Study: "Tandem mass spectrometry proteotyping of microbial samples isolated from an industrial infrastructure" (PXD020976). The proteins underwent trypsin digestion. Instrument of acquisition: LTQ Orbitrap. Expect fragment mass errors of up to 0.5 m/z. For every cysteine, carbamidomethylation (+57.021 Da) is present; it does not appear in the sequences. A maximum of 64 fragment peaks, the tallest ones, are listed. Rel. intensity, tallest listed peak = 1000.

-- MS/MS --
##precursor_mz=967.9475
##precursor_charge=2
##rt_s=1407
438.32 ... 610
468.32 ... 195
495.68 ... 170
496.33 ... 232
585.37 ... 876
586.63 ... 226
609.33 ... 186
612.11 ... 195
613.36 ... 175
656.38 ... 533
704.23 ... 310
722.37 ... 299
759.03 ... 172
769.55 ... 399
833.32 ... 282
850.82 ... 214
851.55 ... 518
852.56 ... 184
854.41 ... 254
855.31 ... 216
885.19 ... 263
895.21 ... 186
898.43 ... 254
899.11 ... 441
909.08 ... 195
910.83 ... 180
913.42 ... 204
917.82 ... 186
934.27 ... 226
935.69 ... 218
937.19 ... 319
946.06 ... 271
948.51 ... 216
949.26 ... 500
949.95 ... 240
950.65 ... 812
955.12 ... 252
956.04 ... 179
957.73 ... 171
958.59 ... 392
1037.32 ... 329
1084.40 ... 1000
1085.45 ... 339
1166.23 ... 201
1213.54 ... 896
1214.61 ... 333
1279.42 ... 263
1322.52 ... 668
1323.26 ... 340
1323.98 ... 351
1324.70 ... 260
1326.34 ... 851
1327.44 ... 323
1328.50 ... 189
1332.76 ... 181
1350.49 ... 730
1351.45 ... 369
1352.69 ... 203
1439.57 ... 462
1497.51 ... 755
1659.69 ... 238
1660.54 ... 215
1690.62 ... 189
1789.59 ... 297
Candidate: CDGYILEGEELAFYQK
ID confidence: 0.99
Monoisotopic mass: 1933.8768 Da; Mass error: +1.9 ppm; Bond coverage: 10 of 15; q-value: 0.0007; Protein match: 40S ribosomal protein S8 (LEL_02729, A0A168IGJ0); Location: 183-198; Order not fixed by the main ion series: C1-D2, G3-Y4, G8-E9, Y14-K16
What each peak is: y3 at 438.32 | b4 at 496.33 | y4 at 585.37 | b5 at 609.33 | y5 at 656.38 | b6-H2O at 704.23 | b6 at 722.37 | y6 at 769.55 | b7-H2O at 833.32 | y7 at 898.43 | precursor-H2O(2+) at 958.59 | b9 at 1037.32 | y9 at 1084.40 | y9 M+1 at 1085.45 | b10 at 1166.23 | y10 at 1213.54 | y10 M+1 at 1214.61 | b11 at 1279.42 | y11 at 1326.34 | y11 M+1 at 1327.44 | b12 at 1350.49 | b12 M+1 at 1351.45 | y12 at 1439.57 | b13 at 1497.51 | y14 at 1659.69